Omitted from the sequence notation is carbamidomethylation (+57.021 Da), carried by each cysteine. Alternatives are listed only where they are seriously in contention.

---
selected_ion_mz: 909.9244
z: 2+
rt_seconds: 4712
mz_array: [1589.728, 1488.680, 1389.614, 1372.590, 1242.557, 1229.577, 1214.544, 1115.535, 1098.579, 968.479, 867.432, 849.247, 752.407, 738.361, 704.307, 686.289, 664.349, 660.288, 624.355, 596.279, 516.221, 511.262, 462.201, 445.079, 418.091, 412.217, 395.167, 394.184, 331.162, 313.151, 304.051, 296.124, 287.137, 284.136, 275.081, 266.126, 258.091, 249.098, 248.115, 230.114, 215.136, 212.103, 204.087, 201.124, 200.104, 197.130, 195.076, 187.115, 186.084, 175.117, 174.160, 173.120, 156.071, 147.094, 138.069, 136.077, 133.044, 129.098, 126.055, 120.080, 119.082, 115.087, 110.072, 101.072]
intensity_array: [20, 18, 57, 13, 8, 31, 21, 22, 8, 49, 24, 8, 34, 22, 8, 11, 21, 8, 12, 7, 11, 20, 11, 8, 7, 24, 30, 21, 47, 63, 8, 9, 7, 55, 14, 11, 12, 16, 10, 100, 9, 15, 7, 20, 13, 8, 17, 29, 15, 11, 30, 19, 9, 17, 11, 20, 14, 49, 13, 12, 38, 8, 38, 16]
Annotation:
101.072,imm(Q)
110.072,imm(H)
120.080,imm(F)
133.044,imm(C(cam))
201.124,internal TV
212.103,b2-H2O
230.114,b2
266.126,y2-H2O
275.081,internal CN
284.136,y2
313.151,b3-H2O
331.162,b3
394.184,y3-H2O
395.167,y3-NH3
412.217,b4-H2O
511.262,y4
624.355,y5
686.289,b6-H2O
704.307,b6
752.407,y7
867.432,y8
968.479,y9
1115.535,y10
1229.577,y11
1372.590,y12-NH3
1389.614,y12
1488.680,y13
1589.728,y14
Suggested sequence: TQTVCNFTDGALVQHQ
How sure: near certain, 99%
Modified residues: only the fixed ones
Elemental formula: C76H119N23O27S
Monoisotopic mass: 1817.8366 Da
Matched intensity: 60%
Cleavages seen: 11 of 15
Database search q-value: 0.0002
Peptide ends: one end was not made by the enzyme
Stretches of unproven order: T1-Q2, G10-A11, V13-Q14, H15-Q16

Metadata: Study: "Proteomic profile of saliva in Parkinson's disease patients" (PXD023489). The origin of the sample is Homo sapiens. Conditions of this sample: material: saliva. Cleaved with trypsin. Which instrument? Q Exactive.